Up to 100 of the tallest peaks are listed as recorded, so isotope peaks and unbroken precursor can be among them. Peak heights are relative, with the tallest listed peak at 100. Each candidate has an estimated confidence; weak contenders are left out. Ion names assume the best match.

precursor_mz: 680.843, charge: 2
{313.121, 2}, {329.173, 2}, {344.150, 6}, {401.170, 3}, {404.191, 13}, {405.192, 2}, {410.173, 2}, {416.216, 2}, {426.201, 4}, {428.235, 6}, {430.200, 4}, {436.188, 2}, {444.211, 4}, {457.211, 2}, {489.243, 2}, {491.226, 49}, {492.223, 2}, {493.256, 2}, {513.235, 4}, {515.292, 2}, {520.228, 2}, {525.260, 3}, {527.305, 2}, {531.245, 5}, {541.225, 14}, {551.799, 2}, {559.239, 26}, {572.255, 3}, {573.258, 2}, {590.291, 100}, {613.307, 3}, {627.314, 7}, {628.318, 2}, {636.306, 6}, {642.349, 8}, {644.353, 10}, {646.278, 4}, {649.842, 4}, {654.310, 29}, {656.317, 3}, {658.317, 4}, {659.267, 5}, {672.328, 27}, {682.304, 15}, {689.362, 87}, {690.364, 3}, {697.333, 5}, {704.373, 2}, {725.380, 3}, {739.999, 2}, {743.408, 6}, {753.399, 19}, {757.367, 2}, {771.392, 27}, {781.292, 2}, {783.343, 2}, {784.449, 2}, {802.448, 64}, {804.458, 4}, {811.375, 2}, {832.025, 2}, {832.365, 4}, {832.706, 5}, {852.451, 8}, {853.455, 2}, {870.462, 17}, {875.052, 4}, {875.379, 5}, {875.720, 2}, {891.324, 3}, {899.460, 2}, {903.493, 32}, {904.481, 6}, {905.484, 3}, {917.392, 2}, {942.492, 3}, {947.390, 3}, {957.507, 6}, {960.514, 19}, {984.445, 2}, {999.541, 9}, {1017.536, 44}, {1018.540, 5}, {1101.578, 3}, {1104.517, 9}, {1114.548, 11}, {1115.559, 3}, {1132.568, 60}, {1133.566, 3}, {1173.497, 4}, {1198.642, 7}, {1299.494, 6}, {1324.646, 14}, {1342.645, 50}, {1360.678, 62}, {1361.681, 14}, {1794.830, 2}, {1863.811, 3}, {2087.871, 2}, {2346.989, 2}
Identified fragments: 344.15: b3+; 401.17: b4+; 404.19: y4+; 405.19: y4+ isotope; 491.23: y5+; 531.25: a6+; 541.23: b6-H2O+; 559.24: b6+; 590.29: y6+; 654.31: b7-H2O+; 672.33: b7+; 689.36: y7+; 690.36: y7+ isotope; 771.39: b8+; 802.45: y8+; 852.45: b9-H2O+; 853.46: b9-H2O+ isotope; 870.46: b9+; 903.49: y9+; 957.51: b10+; 960.51: y10+; 999.54: y11-H2O+; 1017.54: y11+; 1018.54: y11+ isotope; 1114.55: y12-H2O+; 1115.56: y12-H2O+ isotope; 1132.57: y12+; 1133.57: y12+ isotope; 1360.68: precursor+; 1361.68: precursor+ isotope
Plausible peptides:
1. DLN[Deamidated]GGTLVVSGDGR (0.99)
PTMs: deamidation on N3 | Chemical formula: C55H93N17O23 | Calculated monoisotopic mass: 1359.6630 Da | Explained intensity: 70% | Backbone bonds with an ion: 9 of 13 | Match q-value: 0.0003 | Observed mass: 1359.671 Da | Order not shown by the fragments: D1-L2, G11-R14

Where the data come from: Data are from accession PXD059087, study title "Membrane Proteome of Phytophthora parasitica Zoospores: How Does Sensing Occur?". The sample comes from Phytophthora nicotianae. Sample conditions: material: zoospore flagella membrane fraction; time: zoospore stage; medium: V8 liquid medium, then 2% water agar for 7 days, zoospores released in water; extract: membrane-enriched (Mem-PER), SDS-PAGE gel band in-gel tryptic digest. The proteins had been digested by trypsin. Acquisition was done on timsTOF Pro.